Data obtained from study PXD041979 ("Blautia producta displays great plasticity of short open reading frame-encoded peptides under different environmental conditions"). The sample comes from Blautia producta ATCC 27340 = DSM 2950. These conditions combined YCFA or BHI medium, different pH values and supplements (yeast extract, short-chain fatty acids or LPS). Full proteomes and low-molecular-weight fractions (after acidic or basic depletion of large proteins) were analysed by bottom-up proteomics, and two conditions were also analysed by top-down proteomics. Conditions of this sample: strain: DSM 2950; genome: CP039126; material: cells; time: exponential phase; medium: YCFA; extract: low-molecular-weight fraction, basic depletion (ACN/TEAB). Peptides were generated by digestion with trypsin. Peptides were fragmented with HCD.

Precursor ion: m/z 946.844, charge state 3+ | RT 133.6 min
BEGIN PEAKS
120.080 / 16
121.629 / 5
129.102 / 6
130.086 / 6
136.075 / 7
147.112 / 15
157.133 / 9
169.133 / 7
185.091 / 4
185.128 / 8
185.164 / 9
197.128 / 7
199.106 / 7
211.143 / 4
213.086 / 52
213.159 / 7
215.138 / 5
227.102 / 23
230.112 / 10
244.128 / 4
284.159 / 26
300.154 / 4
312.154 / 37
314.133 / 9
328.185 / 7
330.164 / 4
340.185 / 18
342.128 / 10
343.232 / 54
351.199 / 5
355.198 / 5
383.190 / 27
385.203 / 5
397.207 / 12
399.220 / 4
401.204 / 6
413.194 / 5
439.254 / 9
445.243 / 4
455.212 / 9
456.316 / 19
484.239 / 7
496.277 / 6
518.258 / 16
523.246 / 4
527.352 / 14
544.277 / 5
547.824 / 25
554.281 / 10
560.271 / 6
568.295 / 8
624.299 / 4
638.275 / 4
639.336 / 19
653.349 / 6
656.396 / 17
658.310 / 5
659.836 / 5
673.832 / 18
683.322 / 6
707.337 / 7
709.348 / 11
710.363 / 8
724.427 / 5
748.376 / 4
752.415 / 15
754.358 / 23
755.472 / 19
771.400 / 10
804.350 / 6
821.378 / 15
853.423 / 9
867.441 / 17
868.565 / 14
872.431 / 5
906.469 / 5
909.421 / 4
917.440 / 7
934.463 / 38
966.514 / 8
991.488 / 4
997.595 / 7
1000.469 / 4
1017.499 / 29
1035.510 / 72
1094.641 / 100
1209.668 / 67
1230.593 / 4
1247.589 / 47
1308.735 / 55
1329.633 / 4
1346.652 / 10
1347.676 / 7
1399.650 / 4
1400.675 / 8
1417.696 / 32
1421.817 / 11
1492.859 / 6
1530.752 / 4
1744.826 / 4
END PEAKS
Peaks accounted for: 1094.641 y10; 1035.510 b9; 1209.668 y11; 1308.735 y12; 343.232 y3; 213.086 internal PD; 1247.589 b11; 934.463 b8; 312.154 internal PDV; 1417.696 b13; 1017.499 b9-H2O; 383.190 internal PDVA; 547.824 y10 2+; 227.102 internal PE; 639.336 internal PELVEA; 456.316 y4; 340.185 internal PEL; 656.396 y6; 120.080 immonium F; 147.112 y1; 821.378 b7; 527.352 y5; 397.207 internal PLAD; 1421.817 y13; 1346.652 b12; 342.128 internal DPE; 455.212 internal DPEL; 314.133 internal TPD; 185.164 internal IV-CO; 439.254 internal PELV; 157.133 internal LA-CO; 568.295 internal PELVE; 1400.675 b13-NH3; 185.128 internal LA; 997.595 y9; 136.075 immonium Y; 707.337 b6; 199.106 internal TP; 169.133 internal PV-CO; 197.128 internal PV; 917.440 b8-NH3; 328.185 internal IVD; 213.159 internal IV; 1492.859 y14; 560.271 b5; 804.350 b7-NH3; 129.102 y1-H2O; 496.277 internal PDVAI; 130.086 y1-NH3; 906.469 a8; 215.138 internal IT; 544.277 internal PLADF; 185.091 internal PD-CO; 300.154 internal LAD; 445.243 b4; 399.220 internal DVAI; 211.143 internal PL; 1329.633 b12-NH3
Likeliest peptide: YPLADFNITPDVAIVDPELVEALPVK
Confidence in the match: 90%
Not ruled out: PYLADFNITPDVAIVDPELVEALPVK 5%
Two adjacent residues could be the other way round.
PTMs: none
Formula: C133H208N28O40
Theoretical neutral mass: 2837.5103 Da
Explained intensity: 75%
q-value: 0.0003
From protein: Iron-containing alcohol dehydrogenase (GXM18_03900, A0ABX6J7A6)
Precursor neutral mass: 2837.510 Da
Residues whose order the peaks leave open: Y1-A4, P10-D11, E18-V20, P24-V25